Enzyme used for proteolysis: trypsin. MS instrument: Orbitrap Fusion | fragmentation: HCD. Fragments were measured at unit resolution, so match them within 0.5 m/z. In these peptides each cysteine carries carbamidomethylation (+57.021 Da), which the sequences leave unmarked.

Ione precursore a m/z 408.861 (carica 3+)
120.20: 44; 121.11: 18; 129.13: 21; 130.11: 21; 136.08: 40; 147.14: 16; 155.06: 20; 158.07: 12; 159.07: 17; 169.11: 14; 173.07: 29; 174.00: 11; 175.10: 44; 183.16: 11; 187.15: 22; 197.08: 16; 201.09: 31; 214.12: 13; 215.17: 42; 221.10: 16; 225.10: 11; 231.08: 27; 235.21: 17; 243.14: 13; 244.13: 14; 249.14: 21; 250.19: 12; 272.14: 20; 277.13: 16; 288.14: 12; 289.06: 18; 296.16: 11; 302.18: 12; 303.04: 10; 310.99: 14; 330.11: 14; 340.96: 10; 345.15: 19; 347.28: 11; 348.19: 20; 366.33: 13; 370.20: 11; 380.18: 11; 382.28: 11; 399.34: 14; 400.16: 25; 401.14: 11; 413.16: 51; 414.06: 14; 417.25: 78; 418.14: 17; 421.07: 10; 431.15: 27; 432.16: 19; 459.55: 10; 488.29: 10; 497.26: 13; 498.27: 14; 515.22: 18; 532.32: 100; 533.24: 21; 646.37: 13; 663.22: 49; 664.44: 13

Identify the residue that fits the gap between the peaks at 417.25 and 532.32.
Gap of 115.07 observed, consistent with residue mass 115.03 for aspartate (D).

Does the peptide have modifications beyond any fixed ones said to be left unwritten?
No, nothing to report.

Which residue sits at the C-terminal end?
That is arginine (R).

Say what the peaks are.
[(175.10, "y1+"), (417.25, "y3+"), (532.32, "y4+"), (663.22, "y5+"), (201.09, "b2+"), (348.19, "b3+"), (347.28, "b6++"), (158.07, "y1-NH3+"), (272.14, "y2-NH3+"), (400.16, "y3-NH3+"), (515.22, "y4-NH3+"), (330.11, "b3-H2O+"), (431.15, "b4-H2O+"), (173.07, "a2+"), (120.20, "F immonium"), (418.14, "y3+ isotope"), (533.24, "y4+ isotope")]

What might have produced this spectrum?
EAFTIMDQNR
Est. probability: 0.99
Also possible: -

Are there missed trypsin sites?
No missed cleavages.